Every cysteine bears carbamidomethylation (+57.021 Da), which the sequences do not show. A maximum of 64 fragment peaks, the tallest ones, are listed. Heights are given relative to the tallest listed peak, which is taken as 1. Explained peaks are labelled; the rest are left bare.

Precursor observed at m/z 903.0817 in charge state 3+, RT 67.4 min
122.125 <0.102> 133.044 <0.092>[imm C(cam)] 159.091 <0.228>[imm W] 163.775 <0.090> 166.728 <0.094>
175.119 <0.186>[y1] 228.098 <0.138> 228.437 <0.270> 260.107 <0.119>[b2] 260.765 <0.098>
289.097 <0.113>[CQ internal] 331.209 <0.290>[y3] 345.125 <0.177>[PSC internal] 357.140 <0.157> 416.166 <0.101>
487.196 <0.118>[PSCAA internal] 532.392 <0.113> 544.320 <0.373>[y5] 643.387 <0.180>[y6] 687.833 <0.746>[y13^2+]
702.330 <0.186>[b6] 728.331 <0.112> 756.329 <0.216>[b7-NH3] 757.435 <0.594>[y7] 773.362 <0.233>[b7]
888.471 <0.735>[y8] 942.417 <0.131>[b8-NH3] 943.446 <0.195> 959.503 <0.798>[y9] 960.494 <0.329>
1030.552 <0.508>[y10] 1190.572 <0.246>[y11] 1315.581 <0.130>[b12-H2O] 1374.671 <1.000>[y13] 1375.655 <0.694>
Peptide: VCQSNLAWSGTEPSCAAMNVNVGVR 99%
Elemental formula: C111H179N35O38S3
Monoisotopic mass: 2706.2312 Da
Bond coverage: 13 of 24
Residues the ladder does not order: V1-C2, Q3-L6, W8-E12, P13-S14, N21-V22, G23-V24

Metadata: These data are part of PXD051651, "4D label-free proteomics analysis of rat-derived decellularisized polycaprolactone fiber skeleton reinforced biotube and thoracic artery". The sample originates from Rattus norvegicus. Recorded for this sample: material: decellularized polycaprolactone fiber reinforced biotube. Digestion enzyme: trypsin. Note that the data were acquired on Orbitrap Fusion with HCD fragmentation.